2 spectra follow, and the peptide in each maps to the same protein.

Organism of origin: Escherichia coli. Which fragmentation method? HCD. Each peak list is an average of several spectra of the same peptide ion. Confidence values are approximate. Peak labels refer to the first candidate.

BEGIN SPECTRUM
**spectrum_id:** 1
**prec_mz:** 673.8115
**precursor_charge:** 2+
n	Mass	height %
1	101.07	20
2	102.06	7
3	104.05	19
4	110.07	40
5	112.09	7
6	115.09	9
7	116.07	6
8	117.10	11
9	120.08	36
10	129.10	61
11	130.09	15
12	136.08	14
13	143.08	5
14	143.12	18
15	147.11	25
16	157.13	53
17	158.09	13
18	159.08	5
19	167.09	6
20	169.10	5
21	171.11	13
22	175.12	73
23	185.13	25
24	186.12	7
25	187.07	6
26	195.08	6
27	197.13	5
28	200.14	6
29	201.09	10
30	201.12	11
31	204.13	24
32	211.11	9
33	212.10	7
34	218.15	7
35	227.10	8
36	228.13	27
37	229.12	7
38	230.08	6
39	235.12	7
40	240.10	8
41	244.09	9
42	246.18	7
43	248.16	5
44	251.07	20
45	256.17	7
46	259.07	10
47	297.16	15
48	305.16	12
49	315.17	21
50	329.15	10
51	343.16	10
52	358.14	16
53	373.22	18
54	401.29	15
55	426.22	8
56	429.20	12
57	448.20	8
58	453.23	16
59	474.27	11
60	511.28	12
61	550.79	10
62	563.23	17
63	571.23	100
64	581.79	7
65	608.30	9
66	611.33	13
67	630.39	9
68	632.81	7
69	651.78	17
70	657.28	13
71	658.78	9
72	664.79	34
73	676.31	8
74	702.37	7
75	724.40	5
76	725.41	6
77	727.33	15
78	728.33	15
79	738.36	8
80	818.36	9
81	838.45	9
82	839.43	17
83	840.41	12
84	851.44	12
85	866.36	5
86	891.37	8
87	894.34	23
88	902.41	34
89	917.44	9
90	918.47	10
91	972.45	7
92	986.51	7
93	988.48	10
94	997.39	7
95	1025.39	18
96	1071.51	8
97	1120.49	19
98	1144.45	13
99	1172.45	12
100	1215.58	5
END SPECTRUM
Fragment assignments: 104.05 (immonium M) | 110.07 (immonium H) | 112.09 (immonium R-NH3) | 120.08 (immonium F) | 158.09 (y1-NH3) | 175.12 (y1) | 373.22 (y3) | 474.27 (y4) | 550.79 (y9^2) | 608.30 (y10^2) | 611.33 (y5) | 724.40 (y6) | 839.43 (y7) | 986.51 (y8) | 1215.58 (y10)
Hits:
1) MN[+0.9840]NFN[+0.9840]LHTPTR | 95%

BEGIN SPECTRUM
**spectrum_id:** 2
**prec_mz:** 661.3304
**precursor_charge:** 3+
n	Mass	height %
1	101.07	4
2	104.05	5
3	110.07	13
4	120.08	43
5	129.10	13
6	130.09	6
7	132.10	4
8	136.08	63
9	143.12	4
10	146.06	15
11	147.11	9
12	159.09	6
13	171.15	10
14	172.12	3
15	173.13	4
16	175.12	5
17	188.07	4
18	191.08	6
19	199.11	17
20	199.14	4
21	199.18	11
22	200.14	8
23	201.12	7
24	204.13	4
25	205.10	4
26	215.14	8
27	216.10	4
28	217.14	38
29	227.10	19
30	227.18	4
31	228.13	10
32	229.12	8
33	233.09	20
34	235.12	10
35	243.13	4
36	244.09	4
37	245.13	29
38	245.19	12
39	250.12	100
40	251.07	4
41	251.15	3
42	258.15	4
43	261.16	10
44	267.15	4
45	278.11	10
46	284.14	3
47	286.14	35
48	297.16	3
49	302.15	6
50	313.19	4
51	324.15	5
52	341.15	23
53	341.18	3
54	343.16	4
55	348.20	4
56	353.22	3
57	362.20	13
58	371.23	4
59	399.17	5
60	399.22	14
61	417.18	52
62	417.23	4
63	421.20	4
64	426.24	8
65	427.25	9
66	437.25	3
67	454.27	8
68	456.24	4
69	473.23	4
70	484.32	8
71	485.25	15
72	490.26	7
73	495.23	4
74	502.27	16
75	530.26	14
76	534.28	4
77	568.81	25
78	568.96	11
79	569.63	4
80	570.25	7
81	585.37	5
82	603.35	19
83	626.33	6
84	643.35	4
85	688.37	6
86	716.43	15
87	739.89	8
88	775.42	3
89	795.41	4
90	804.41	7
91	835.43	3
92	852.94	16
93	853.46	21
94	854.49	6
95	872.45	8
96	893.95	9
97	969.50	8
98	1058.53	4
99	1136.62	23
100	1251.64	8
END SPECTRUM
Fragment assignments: 101.07 (immonium Q) | 110.07 (immonium H) | 129.10 (y1-H2O) | 130.09 (y1-NH3) | 136.08 (immonium Y) | 147.11 (y1) | 159.09 (immonium W) | 204.13 (y2) | 216.10 (internal-TGG) | 250.12 (a2) | 261.16 (y3) | 278.11 (b2) | 341.15 (internal-PEN) | 343.16 (internal-NID) | 362.20 (y4) | 399.17 (internal-DPW) | 421.20 (internal-PWH) | 427.25 (y8^2) | 473.23 (y5-NH3) | 490.26 (y5) | 534.28 (internal-PWHI) | 568.81 (y10^2) | 568.96 (y15^3) | 603.35 (y6) | 626.33 (y11^2) | 716.43 (y7) | 739.89 (y13^2) | 775.42 (internal-PWHILQ) | 795.41 (y14-H2O^2) | 804.41 (y14^2) | 852.94 (y15^2) | 1136.62 (y10) | 1251.64 (y11)
Hits:
1) NYPENIDPWHILQTGGK | 99%

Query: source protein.
NADPH-dependent aldehyde reductase YqhD (yqhD, Q46856).

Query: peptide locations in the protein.
MNNFNLHTPTR (1-11), NYPENIDPWHILQTGGK (109-125).

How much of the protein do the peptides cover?
Of 387 residues, they cover 28 (7%).